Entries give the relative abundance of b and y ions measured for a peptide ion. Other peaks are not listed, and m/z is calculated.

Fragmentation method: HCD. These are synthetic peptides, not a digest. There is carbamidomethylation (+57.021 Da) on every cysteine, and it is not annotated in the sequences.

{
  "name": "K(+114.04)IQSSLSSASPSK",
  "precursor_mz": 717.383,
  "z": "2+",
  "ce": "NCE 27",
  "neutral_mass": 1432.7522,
  "MZ": [147.113, 331.198, 356.229, 418.230, 484.288, 489.267, 571.320, 576.299, 658.352, 663.331, 771.436, 776.415, 858.468, 863.447, 950.479, 1016.537, 1078.537, 1103.569, 1191.622, 1287.654],
  "h": [3, 32, 37, 13, 22, 5, 7, 8, 4, 17, 6, 12, 4, 16, 45, 8, 100, 18, 9, 3],
  "annotation": ["y1", "y3", "b2", "y4", "b3", "y5", "b4", "y6", "b5", "y7", "b6", "y8", "b7", "y9", "y10", "b9", "y11", "b10", "y12", "b12"]
}

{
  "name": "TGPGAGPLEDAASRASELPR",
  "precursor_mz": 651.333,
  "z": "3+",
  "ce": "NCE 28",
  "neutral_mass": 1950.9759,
  "MZ": [159.076, 313.151, 384.188, 385.256, 441.209, 529.291, 586.805, 651.326, 707.868, 756.394, 784.905, 820.424, 848.934, 897.461, 925.971],
  "h": [3, 3, 10, 3, 3, 12, 5, 29, 2, 46, 100, 29, 42, 12, 2],
  "annotation": ["b2", "b4", "b5", "y3", "b6", "y10^2", "y11^2", "y12^2", "y13^2", "y14^2", "y15^2", "y16^2", "y17^2", "y18^2", "y19^2"]
}

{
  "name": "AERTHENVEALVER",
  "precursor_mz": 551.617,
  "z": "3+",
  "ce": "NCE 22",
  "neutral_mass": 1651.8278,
  "MZ": [175.119, 298.151, 304.162, 362.672, 403.230, 408.235, 419.694, 465.256, 469.228, 516.314, 529.777, 533.749, 569.268, 587.351, 595.295, 625.810, 675.344, 716.394, 724.337, 726.881, 739.865, 815.462, 838.380, 929.505, 937.449, 1058.548],
  "h": [11, 11, 5, 40, 25, 2, 88, 2, 100, 30, 3, 99, 49, 69, 24, 16, 7, 95, 8, 7, 7, 24, 6, 25, 5, 5],
  "annotation": ["y1", "b5^2", "y2", "b6^2", "y3", "y7^2", "b7^2", "y8^2", "b8^2", "y4", "y9^2", "b9^2", "b10^2", "y5", "b5", "b11^2", "b12^2", "y6", "b6", "y12^2", "b13^2", "y7", "b7", "y8", "b8", "y9"]
}

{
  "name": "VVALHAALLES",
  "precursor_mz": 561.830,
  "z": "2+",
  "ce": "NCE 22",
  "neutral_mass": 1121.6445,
  "MZ": [106.050, 199.144, 235.092, 270.181, 348.177, 388.245, 444.787, 461.261, 509.308, 512.295, 520.324, 591.361, 662.398, 740.394, 775.482, 853.478, 888.567, 924.515, 1017.609, 1023.583],
  "h": [22, 35, 51, 5, 18, 11, 34, 5, 76, 1, 4, 6, 23, 3, 81, 4, 100, 28, 23, 2],
  "annotation": ["y1", "b2", "y2", "b3", "y3", "b8^2", "b9^2", "y4", "b10^2", "y10^2", "b5", "b6", "b7", "y7", "b8", "y8", "b9", "y9", "b10", "y10"]
}

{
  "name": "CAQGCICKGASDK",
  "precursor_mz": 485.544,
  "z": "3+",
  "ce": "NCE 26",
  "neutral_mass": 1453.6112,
  "MZ": [147.113, 232.075, 262.140, 303.166, 349.172, 360.134, 383.182, 417.155, 420.209, 439.724, 477.230, 519.739, 548.250, 553.731, 577.186, 605.325, 612.279, 647.798, 654.760, 690.270, 765.356, 850.300, 878.440, 1038.471, 1095.492],
  "h": [9, 33, 3, 4, 4, 13, 9, 2, 2, 8, 19, 9, 97, 1, 5, 8, 100, 42, 4, 2, 12, 1, 4, 1, 3],
  "annotation": ["y1", "b2", "y2", "y6^2", "y3", "b3", "y7^2", "b4", "y4", "y8^2", "y5", "y9^2", "y10^2", "b10^2", "b5", "y6", "y11^2", "y12^2", "b12^2", "b6", "y7", "b7", "y8", "y9", "y10"]
}

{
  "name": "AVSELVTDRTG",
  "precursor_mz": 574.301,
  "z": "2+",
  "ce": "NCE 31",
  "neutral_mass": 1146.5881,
  "MZ": [171.113, 177.087, 258.145, 333.188, 381.211, 387.187, 448.215, 500.271, 549.263, 599.340, 648.331, 761.415, 890.458, 971.516, 977.490],
  "h": [47, 3, 13, 15, 1, 14, 14, 10, 83, 1, 96, 57, 20, 3, 100],
  "annotation": ["b2", "y2", "b3", "y3", "y7^2", "b4", "y4", "b5", "y5", "b6", "y6", "y7", "y8", "b9", "y9"]
}